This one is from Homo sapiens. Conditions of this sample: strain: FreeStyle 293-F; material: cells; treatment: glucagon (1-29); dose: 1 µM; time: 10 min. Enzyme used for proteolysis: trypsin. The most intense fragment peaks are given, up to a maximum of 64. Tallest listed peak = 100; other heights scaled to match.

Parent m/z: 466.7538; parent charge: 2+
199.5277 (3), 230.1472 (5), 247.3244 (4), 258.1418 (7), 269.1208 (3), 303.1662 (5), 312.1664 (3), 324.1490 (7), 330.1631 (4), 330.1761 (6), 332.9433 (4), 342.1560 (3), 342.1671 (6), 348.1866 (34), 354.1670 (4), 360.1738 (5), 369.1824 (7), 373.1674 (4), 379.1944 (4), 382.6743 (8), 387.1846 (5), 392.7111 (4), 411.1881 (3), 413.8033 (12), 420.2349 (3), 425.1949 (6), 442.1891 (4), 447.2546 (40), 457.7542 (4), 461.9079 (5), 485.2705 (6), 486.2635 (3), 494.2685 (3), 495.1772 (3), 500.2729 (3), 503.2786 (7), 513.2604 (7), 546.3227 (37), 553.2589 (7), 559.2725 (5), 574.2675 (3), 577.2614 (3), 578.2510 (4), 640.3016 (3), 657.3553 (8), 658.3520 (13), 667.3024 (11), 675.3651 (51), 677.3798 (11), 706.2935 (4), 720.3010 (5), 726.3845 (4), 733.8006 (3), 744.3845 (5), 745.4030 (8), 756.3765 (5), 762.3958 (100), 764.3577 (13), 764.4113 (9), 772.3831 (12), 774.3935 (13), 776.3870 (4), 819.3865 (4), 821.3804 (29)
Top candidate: [Carbamidomethyl]-LSEVVGSGK, probability 80%
Annotation: 348.1866 [y4]; 447.2546 [y5]; 546.3227 [y6]; 675.3651 [y7]; 762.3958 [y8]; 258.1418 [b2]; 387.1846 [b3]; 330.1761 [y4-H2O]; 657.3553 [y7-H2O]; 744.3845 [y8-H2O]; 230.1472 [a2]; 457.7542 [p-H2O++]